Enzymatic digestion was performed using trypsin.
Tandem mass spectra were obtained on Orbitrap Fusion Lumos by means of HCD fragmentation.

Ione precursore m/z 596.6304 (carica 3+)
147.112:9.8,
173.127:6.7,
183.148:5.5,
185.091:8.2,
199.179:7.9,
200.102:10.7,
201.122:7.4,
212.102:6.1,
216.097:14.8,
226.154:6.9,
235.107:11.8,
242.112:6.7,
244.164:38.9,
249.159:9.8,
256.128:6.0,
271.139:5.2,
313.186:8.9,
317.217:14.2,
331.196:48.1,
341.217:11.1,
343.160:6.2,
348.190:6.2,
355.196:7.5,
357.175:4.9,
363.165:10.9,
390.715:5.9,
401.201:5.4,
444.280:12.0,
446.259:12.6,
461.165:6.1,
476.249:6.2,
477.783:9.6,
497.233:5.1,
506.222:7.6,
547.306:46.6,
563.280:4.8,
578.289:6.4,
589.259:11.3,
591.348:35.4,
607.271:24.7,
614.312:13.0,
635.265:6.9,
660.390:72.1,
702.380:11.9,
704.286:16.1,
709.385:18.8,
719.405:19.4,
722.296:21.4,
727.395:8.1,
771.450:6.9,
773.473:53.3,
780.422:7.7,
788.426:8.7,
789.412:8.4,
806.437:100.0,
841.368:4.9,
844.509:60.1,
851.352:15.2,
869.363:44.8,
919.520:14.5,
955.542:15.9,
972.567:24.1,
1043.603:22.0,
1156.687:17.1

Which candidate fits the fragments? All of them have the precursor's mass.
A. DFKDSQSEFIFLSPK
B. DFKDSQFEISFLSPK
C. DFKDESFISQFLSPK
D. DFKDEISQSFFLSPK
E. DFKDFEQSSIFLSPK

Option C. Matched b and y ions: 6 for A, 6 for B, 12 for C, 7 for D and 6 for E.

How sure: firm
Matched peaks: y7 806.437, y3 331.196, b7 869.363, y2 244.164, y5 591.348, a5 607.271, b6 722.296, y6 719.405, b6-H2O 704.286, b7-H2O 851.352, int. SQ 216.097, y8 919.520, y4 444.280, y6-NH3 702.380, a2 235.107, int. SQF 363.165, y1 147.112, y3-H2O 313.186, y7-H2O 788.426, y7-NH3 789.412, int. SP 185.091, b4 506.222, int. IS 201.122, b5 635.265, y2-H2O 226.154, int. IS-CO 173.127, int. FISQ 476.249, int. SFI 348.190, a7 841.368